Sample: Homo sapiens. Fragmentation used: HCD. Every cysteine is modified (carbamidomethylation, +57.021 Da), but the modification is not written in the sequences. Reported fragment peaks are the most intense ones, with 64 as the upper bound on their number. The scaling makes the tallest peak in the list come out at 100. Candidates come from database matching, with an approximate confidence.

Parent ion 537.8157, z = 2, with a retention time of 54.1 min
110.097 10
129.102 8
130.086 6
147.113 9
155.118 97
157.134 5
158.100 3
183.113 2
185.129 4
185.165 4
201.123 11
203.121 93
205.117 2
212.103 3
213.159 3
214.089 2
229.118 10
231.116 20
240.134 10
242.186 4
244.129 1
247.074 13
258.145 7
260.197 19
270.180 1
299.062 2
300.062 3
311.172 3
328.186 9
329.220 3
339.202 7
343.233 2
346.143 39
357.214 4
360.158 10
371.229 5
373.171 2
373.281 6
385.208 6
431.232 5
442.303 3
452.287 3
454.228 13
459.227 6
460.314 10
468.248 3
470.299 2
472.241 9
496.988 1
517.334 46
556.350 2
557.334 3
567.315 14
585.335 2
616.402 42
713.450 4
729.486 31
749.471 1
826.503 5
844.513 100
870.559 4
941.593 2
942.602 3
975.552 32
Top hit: VMDLVGSILK (0.99)
PTMs: none
Calculated monoisotopic mass: 1073.6155 Da
Mass error: +1.3 ppm
Explained intensity: 73%
Bonds covered: 9 of 9
Protein's organism: Homo sapiens
Neutral mass: 1073.617 Da
Order not fixed by the main ion series: none
Matched peaks: y(8) 844.513, a(2) 203.121, y(5) 517.334, y(6) 616.402, b(3) 346.143, y(9) 975.552, y(7) 729.486, b(2) 231.116, y(2) 260.197, MD internal 247.074, SI internal 201.123, DL internal 229.118, GSI-H2O internal 240.134, MDL internal 360.158, y(4) 460.314, y(1) 147.113, DLV internal 328.186, y(1)-H2O 129.102, GSI internal 258.145, y(3) 373.281, DLVG internal 385.208, y(1)-NH3 130.086, b(4) 459.227, GSIL internal 371.229, a(4) 431.232, y(8)-H2O 826.503, LV-CO internal 185.165, LVGS internal 357.214, y(2)-H2O 242.186, y(4)-H2O 442.303, LV internal 213.159, SI-H2O internal 183.113, LVG internal 270.180, VGS internal 244.129